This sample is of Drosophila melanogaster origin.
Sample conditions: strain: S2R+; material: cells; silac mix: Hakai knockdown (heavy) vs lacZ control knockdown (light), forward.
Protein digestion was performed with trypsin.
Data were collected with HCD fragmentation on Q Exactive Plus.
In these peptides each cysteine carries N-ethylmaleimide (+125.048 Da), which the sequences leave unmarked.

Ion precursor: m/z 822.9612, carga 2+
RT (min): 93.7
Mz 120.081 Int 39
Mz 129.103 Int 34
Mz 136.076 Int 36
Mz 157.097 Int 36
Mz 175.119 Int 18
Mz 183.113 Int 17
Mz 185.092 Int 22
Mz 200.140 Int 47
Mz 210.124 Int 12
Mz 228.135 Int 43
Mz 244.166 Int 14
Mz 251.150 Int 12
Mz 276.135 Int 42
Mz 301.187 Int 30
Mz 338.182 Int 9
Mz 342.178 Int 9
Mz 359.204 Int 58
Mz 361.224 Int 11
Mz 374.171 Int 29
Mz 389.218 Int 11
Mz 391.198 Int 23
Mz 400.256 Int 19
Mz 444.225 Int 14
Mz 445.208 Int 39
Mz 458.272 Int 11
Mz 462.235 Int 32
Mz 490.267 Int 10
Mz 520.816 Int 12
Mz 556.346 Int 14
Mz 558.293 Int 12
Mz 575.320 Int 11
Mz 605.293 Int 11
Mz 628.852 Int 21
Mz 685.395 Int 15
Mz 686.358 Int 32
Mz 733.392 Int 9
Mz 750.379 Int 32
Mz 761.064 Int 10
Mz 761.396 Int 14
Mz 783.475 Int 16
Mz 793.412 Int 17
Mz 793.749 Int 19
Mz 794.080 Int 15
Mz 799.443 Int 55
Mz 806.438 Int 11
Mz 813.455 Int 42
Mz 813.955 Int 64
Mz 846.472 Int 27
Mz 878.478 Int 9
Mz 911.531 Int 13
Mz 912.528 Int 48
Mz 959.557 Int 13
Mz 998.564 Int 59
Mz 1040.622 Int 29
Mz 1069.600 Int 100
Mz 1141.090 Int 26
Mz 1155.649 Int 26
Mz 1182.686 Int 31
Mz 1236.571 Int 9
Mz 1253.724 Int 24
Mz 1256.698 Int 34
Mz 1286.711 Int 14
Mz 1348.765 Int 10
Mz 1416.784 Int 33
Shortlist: {"AGFLTDKIINNVPSR": "99%"}
Molecular formula: C73H121N21O22 | Calculated monoisotopic mass: 1643.8995 Da | Explained intensity: 38% | Order not shown by the fragments: A1-F3, P13-S14
Peak annotations: {"Imm-F": 120.081, "y1": 175.119, "b3": 276.135, "y3-NH3": 342.178, "y3": 359.204, "a4": 361.224, "b4": 389.218, "y4": 458.272, "b5": 490.267, "y9(2+)": 520.816, "b6": 605.293, "y11(2+)": 628.852, "y12(2+)": 685.395, "y6": 686.358, "b7": 733.392, "y7": 799.443, "precursor-H2O(2+)": 813.955, "b8": 846.472, "y8": 912.528, "b9": 959.557, "y9": 1040.622, "y10": 1155.649, "y11": 1256.698, "b12": 1286.711}
Likely also present: QVYAIASQNLGVVGPK, charge 2, m/z 822.46; its peaks: b2 228.135, y2 244.166, y3 301.187, b3 391.198, y4 400.256, b4 462.235, y6 556.346, b5 575.320, y8 783.475, y9 911.531, y10 998.564, y11 1069.600, y12 1182.686, y13 1253.724, y14 1416.784